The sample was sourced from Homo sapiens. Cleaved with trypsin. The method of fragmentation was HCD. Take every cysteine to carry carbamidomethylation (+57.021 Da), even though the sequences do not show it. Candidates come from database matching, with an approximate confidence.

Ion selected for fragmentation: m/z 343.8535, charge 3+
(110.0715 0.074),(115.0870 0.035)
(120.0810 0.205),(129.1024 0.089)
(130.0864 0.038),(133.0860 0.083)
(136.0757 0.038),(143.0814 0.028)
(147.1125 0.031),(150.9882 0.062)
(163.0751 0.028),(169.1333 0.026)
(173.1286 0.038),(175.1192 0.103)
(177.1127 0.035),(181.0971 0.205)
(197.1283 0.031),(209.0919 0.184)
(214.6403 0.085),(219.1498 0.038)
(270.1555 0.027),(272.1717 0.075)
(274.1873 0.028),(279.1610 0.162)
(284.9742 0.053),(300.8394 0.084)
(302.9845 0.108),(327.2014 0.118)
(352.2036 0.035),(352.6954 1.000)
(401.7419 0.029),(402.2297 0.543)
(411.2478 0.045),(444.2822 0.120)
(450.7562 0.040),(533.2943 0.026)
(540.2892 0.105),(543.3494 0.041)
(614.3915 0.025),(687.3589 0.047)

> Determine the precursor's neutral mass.
Multiplying (m/z − 1.00728) by 3 gives a neutral mass of 1028.539 Da.

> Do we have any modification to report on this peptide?
Yes; deamidation on Q5.

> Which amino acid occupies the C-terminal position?
Arginine, i.e. R.

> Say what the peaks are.
| m/z | ion |
|---|---|
| 352.70 | y5++ |
| 402.23 | y6++ |
| 120.08 | F immonium |
| 209.09 | b2-H2O |
| 279.16 | y4++ |
| 540.29 | y4-NH3 |
| 175.12 | y1 |
| 214.64 | y3++ |
| 300.84 | y7+++ |
| 272.17 | y2 |
| 687.36 | y5-NH3 |
| 411.25 | y3-NH3 |
| 450.76 | y7++ |
| 197.13 | internal-PV |
| 169.13 | internal-PV-CO |

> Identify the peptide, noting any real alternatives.
EPVFQ(+0.98)RPR
Estimated probability: 99%